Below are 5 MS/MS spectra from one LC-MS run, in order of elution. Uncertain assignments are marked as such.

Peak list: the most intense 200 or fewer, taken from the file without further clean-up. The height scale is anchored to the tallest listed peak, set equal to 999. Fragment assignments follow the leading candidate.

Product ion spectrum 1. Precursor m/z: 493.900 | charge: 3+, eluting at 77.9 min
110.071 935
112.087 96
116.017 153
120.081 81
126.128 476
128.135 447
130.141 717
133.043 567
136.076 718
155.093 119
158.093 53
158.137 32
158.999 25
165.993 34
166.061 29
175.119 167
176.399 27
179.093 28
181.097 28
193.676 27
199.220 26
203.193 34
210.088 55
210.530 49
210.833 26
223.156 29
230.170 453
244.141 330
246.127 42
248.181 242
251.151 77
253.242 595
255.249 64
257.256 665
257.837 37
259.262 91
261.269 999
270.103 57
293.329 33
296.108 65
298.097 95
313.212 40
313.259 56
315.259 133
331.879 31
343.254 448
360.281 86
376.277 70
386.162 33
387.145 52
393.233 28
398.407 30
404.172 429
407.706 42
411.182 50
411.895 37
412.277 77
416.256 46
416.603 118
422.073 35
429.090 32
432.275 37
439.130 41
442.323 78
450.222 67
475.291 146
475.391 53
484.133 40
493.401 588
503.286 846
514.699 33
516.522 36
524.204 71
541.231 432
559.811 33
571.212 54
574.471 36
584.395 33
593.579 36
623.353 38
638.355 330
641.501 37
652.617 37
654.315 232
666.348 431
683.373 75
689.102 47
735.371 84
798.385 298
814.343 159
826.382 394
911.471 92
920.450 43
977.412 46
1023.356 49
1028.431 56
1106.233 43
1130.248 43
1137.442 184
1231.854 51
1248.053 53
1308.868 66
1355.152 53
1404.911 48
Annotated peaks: 110.071 [immonium H], 112.087 [immonium R-NH3], 126.128 [tag reporter], 128.135 [tag reporter], 130.141 [tag reporter], 133.043 [immonium C(cam)], 136.076 [immonium Y], 158.093 [y1-NH3], 175.119 [y1], 223.156 [int. LH-CO], 230.170 [whole tag], 244.141 [y2], 251.151 [int. LH], 270.103 [int. HC[+57.0215]-CO], 298.097 [int. HC[+57.0215]], 315.259 [a1], 343.254 [b1], 386.162 [y3-H2O], 387.145 [y3-NH3], 404.172 [y3], 411.182 [int. C[+57.0215]LH], 475.291 [a2], 484.133 [int. C[+57.0215]YC[+57.0215]], 503.286 [b2], 524.204 [y4-NH3], 541.231 [y4], 571.212 [int. C[+57.0215]LHC[+57.0215]], 638.355 [a3], 654.315 [y5], 666.348 [b3], 798.385 [a4], 814.343 [y6], 826.382 [b4], 977.412 [y7], 1137.442 [y8]
First choice: [+229.1629]-IC[+57.0215]YC[+57.0215]LHC[+57.0215]S[-18.0106]R
Confidence: strong
Share of listed intensity explained: 61%
Neutral mass: 1478.678 Da

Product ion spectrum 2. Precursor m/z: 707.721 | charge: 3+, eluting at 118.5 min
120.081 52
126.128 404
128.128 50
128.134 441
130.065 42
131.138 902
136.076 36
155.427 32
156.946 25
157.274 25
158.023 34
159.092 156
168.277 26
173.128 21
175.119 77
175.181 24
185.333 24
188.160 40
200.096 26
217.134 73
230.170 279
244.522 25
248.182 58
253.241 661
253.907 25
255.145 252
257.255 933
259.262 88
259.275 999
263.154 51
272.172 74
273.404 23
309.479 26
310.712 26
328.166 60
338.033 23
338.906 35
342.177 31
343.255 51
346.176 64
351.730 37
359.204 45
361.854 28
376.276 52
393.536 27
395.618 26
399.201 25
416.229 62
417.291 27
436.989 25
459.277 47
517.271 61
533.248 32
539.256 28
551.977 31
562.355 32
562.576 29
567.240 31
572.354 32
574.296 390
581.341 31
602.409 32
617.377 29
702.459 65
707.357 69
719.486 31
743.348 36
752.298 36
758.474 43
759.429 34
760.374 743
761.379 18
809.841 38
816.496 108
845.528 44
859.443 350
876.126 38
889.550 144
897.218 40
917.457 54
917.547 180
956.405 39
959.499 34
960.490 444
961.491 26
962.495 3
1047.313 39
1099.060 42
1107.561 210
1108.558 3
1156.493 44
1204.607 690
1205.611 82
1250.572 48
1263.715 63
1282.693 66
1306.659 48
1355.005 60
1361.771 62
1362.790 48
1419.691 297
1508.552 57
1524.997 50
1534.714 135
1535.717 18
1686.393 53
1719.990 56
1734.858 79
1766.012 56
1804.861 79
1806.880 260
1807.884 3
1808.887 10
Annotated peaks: 120.081 [immonium F], 126.128 [tag reporter], 128.128 [tag reporter], 128.134 [tag reporter], 131.138 [tag reporter], 159.092 [immonium W], 175.119 [y1], 230.170 [whole tag], 255.145 [y2-NH3], 272.172 [y2], 328.166 [int. TPF-H2O], 342.177 [y3-NH3], 346.176 [int. TPF], 351.730 [b2++], 359.204 [y3], 399.201 [y4-NH3], 416.229 [y4], 459.277 [b4++], 517.271 [y5], 574.296 [y6], 581.341 [b6++], 702.459 [b2], 743.348 [y7-NH3], 760.374 [y7], 761.379 [y7 13C], 816.496 [b3], 859.443 [y8], 889.550 [a4], 917.547 [b4], 960.490 [y9], 961.491 [y9 13C], 962.495 [y9 13C2], 1107.561 [y10], 1108.558 [y10 13C], 1204.607 [y11], 1205.611 [y11 13C], 1361.771 [b8], 1419.691 [y13], 1534.714 [y14], 1535.717 [y14 13C]
First choice: [+229.1629]-K[+229.1629]N[+0.9840]NTPFTVWGTGSPR
Confidence: very strong
Share of listed intensity explained: 56%
Protein's organism: Mytilus galloprovincialis
Neutral mass: 2120.141 Da

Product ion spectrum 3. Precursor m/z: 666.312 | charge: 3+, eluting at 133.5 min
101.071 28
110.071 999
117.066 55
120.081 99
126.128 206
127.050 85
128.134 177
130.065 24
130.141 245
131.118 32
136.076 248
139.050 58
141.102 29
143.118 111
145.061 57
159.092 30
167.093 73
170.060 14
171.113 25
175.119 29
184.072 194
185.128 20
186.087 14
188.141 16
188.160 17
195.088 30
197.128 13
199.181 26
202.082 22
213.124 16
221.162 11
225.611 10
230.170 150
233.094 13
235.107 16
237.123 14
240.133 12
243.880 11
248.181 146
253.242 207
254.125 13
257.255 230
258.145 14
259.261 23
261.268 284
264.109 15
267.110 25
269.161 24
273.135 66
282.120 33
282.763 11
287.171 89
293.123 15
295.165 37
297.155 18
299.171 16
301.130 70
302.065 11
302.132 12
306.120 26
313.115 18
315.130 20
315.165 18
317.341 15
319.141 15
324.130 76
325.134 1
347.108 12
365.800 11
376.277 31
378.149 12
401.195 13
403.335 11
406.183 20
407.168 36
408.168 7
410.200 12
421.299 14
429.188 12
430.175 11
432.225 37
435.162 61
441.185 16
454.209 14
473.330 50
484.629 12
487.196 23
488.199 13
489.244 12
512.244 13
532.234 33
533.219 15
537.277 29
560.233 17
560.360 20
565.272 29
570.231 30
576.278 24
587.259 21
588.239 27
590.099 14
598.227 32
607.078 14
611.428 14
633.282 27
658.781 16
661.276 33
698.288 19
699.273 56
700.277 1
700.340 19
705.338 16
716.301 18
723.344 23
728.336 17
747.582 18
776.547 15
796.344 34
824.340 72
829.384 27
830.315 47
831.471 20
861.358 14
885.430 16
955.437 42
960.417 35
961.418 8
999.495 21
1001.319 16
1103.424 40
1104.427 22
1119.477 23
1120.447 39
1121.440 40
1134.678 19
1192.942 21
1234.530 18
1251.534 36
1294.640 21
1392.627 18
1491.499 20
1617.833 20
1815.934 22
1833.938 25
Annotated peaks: 101.071 [immonium Q], 110.071 [immonium H], 117.066 [a2], 120.081 [immonium F], 126.128 [tag reporter], 128.134 [tag reporter], 130.141 [tag reporter], 136.076 [immonium Y], 145.061 [b2], 184.072 [b3-H2O], 202.082 [b3], 240.133 [int. SGL-H2O], 258.145 [int. SGL], 264.109 [int. SGH-H2O], 282.120 [int. SGH], 287.171 [a4], 295.165 [y2], 297.155 [b4-H2O], 299.171 [int. LQG], 306.120 [int. GEH-H2O], 315.130 [int. QGE], 315.165 [b4], 324.130 [int. GEH], 325.134 [int. GEH 13C], 429.188 [int. FSGH], 430.175 [int. EHY], 432.225 [y3], 487.196 [int. GEHY], 488.199 [int. GEHY 13C], 489.244 [y4], 533.219 [int. HYTM], 576.278 [y5], 705.338 [y6-H2O], 723.344 [y6], 955.437 [y8]
First choice: GSGLLQGEHYTMFSGHYI
Confidence: strong
Share of listed intensity explained: 45%
Protein's organism: Mytilus galloprovincialis
Neutral mass: 1995.914 Da

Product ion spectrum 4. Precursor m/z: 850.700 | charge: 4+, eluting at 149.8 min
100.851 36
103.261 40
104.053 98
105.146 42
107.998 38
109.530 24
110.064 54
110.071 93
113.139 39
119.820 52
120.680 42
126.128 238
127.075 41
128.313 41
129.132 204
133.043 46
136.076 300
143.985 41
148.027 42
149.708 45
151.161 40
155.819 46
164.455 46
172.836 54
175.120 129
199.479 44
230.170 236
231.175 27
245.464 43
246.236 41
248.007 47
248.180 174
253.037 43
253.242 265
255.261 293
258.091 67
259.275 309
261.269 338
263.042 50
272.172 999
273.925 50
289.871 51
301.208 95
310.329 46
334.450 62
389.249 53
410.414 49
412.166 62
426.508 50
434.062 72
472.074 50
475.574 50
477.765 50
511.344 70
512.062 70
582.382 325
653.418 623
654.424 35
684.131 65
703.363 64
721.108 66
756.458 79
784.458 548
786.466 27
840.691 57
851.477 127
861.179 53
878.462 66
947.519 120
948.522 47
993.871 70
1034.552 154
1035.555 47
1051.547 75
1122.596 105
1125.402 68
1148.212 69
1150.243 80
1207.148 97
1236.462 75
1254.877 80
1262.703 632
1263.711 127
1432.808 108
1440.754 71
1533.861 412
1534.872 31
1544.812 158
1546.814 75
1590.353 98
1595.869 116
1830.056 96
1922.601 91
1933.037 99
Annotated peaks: 104.053 [immonium M], 110.071 [immonium H], 126.128 [tag reporter], 129.132 [tag reporter], 133.043 [immonium C(cam)], 136.076 [immonium Y], 175.120 [y1], 230.170 [whole tag], 231.175 [whole tag 13C], 272.172 [y2], 301.208 [b1], 412.166 [int. PGPC[+57.0215]], 511.344 [b3], 582.382 [b4], 653.418 [b5], 654.424 [b5 13C], 784.458 [b6], 947.519 [b7], 948.522 [b7 13C], 1034.552 [b8], 1035.555 [b8 13C], 1533.861 [y12], 1534.872 [y12 13C]
First choice: [+229.1629]-APIAAMYSSPGPC[+57.0215]YGLPGLVGQK[+229.1629]THDPR picked at isotope +1
Confidence: strong
Share of listed intensity explained: 45%
Protein's organism: Mytilus galloprovincialis
Neutral mass: 3398.771 Da (M+1 peak)

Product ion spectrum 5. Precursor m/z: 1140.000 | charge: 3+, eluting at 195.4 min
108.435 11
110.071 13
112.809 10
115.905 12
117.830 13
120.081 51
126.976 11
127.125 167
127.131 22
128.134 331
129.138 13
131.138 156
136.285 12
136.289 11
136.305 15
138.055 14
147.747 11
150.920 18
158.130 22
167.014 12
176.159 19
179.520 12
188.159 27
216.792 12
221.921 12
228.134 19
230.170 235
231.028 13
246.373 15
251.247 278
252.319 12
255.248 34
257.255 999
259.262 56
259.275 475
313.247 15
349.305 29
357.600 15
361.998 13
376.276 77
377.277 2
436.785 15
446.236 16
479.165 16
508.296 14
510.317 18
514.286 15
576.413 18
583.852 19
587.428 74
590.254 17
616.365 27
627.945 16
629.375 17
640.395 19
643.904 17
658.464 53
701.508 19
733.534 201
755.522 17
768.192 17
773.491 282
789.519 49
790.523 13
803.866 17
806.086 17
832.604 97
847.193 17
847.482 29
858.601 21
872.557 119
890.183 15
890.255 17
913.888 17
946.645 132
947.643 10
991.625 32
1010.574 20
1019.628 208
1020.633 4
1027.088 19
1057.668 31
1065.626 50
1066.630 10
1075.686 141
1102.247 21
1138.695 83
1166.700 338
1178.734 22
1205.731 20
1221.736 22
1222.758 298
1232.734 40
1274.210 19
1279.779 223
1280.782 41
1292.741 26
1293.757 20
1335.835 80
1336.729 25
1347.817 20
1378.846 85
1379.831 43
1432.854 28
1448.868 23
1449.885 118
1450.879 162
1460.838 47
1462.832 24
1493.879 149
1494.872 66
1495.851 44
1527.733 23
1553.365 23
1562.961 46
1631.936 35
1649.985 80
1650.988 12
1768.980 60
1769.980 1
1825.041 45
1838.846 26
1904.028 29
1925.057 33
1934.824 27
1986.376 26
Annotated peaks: -
First choice: none found
Neutral mass: 3416.978 Da

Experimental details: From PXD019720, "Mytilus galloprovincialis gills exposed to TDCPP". Biological source: Mytilus galloprovincialis. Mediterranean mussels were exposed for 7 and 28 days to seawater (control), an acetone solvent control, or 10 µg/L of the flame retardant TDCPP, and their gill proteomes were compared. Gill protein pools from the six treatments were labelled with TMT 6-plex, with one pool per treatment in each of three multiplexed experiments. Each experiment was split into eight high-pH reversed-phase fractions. Recorded for this sample: run type: fraction series; material: gills; mixed conditions: control, solvent control (acetone) and TDCPP 10 µg/L at 7 and 28 days; extract: high pH reversed-phase peptide fraction; fraction: fraction 8. Protease used: trypsin. MS instrument: LTQ Orbitrap Elite.